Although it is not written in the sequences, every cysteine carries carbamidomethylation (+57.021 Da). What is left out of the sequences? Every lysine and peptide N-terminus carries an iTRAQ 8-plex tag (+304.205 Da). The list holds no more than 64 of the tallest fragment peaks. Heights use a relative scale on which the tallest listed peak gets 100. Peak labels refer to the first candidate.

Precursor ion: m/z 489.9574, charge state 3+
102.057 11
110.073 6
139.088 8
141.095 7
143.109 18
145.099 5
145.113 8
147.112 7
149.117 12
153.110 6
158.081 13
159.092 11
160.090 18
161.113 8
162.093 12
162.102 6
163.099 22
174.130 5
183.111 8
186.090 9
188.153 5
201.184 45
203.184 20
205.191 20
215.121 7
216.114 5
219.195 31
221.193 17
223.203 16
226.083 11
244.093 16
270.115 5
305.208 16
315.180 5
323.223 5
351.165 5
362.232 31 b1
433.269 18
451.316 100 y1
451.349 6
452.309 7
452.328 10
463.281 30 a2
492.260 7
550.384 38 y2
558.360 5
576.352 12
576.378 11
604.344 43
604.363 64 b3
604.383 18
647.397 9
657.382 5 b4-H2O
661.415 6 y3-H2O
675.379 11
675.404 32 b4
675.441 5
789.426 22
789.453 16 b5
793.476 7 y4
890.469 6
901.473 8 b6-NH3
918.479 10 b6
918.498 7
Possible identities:
  GELANEVK (secure)
Chemical formula: C50[13C]14H110N16[15N]2O20; Calculated monoisotopic mass: 1466.8554 Da; Precursor mass error: -3.4 ppm; Matched intensity: 36%; Bonds covered: 6 of 7; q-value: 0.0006; Precursor neutral mass: 1466.850 Da

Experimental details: Sample organism: Felis catus. Recorded for this sample: time: 7 days post-infection. Cleavage enzyme: trypsin. MS/MS acquired on TripleTOF 5600.